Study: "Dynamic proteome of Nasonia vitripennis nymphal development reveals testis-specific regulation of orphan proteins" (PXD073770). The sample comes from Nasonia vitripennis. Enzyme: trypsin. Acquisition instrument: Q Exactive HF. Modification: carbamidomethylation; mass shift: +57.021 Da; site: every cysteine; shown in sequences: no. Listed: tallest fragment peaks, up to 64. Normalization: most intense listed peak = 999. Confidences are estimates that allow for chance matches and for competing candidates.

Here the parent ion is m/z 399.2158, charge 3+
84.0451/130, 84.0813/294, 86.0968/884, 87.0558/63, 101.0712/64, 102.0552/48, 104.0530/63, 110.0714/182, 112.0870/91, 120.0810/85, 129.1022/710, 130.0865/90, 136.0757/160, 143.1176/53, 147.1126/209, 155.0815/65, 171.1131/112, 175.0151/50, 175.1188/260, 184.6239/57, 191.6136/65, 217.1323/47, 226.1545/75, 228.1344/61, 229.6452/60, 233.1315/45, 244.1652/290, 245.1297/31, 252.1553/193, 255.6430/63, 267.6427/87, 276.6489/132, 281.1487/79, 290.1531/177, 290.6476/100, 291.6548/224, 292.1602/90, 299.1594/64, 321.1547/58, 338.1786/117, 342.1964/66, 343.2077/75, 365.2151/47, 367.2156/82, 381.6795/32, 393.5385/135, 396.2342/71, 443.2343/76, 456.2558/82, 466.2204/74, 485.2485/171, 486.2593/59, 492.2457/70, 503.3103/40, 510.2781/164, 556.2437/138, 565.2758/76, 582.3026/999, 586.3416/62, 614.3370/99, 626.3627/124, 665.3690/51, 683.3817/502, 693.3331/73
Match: RKNSQPFYR
Confidence: 99%
Also possible: none
Molecular formula: C53H82N18O14
Theoretical neutral mass: 1194.6258 Da
Precursor error: -0.2 ppm
Explained intensity: 36%
Cleavages seen: 4 of 8
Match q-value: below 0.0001
Residues the ladder does not order: R1-Q5
Marked peaks: y1 +R 175.1188 | y2 +Y 338.1786 | y3 +F 485.2485 | y4 +P 582.3026 | y4++ 291.6548 | b5 614.3370 | y2-NH3 321.1547 | y4-NH3 565.2758 | y5-NH3 693.3331 | b3-NH3++ 191.6136 | b5-NH3++ 299.1594 | a5 586.3416 | precursor-NH3+++ 393.5385 | imm(Q-NH3) 84.0451 | imm(K-NH3) 84.0813 | imm(N) 87.0558 | imm(Q) 101.0712 | imm(R-NH3) 112.0870 | imm(F) 120.0810 | imm(Y) 136.0757